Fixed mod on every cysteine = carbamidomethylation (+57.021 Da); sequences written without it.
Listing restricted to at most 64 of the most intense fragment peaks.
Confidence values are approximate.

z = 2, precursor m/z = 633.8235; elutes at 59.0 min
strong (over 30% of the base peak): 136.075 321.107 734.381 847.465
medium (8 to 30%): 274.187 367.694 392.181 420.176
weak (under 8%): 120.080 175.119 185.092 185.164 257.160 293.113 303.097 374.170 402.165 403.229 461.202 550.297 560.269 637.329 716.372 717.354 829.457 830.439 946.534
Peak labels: {"120.08": "immonium F", "136.08": "immonium Y", "175.12": "y1", "185.09": "PS internal", "257.16": "y2-NH3", "274.19": "y2", "293.11": "a2", "303.10": "b2-H2O", "321.11": "b2", "367.69": "y6²⁺", "392.18": "a3", "402.17": "b3-H2O", "403.23": "y3", "420.18": "b3", "461.20": "PSFE internal", "550.30": "y4", "560.27": "PSFEV internal", "637.33": "y5", "716.37": "y6-H2O", "734.38": "y6", "829.46": "y7-H2O", "830.44": "y7-NH3", "847.47": "y7", "946.53": "y8"}
Proposed peptides:
1. (fo)-EYVLPSFEVR: 90%
Chemical formula: C59H87N13O18 | Calculated mass: 1265.6292 Da | Matched intensity: 98% | Backbone bonds with an ion: 8 of 9 | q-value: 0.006 | Taxon: Mus musculus | Precursor neutral mass: 1265.632 Da | Residues whose order the peaks leave open: E1-Y2

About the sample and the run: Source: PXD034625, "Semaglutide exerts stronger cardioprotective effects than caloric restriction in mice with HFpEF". Organism: Mus musculus. Recorded for this sample: material: blood plasma. The proteins had been digested by trypsin. Precursor fragmentation: HCD.